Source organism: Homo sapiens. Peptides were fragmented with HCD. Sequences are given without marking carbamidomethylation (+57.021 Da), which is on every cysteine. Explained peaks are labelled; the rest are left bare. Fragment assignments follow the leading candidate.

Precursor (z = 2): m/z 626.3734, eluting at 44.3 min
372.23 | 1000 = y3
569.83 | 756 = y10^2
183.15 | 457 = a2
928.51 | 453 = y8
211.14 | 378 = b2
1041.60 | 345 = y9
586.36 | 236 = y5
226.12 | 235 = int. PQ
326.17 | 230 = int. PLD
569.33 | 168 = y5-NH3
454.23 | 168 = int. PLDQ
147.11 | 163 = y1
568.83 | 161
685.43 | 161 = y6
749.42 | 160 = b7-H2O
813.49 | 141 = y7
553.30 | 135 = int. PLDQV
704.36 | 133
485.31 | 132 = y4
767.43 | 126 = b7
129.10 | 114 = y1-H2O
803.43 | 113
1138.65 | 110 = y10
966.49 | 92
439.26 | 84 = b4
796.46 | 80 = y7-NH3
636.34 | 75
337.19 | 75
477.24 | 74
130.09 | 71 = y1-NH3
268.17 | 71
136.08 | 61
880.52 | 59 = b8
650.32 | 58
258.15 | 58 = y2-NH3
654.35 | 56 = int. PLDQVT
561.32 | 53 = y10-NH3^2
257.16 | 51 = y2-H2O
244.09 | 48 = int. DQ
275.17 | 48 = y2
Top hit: LPLDQVTLPQK (0.99)
Mods: none | Elemental formula: C57H98N14O17 | Share of listed intensity explained: 87% | Backbone bonds with an ion: 10 of 10 | Organism: Homo sapiens | Precursor neutral mass: 1250.732 Da | Order not fixed by the main ion series: none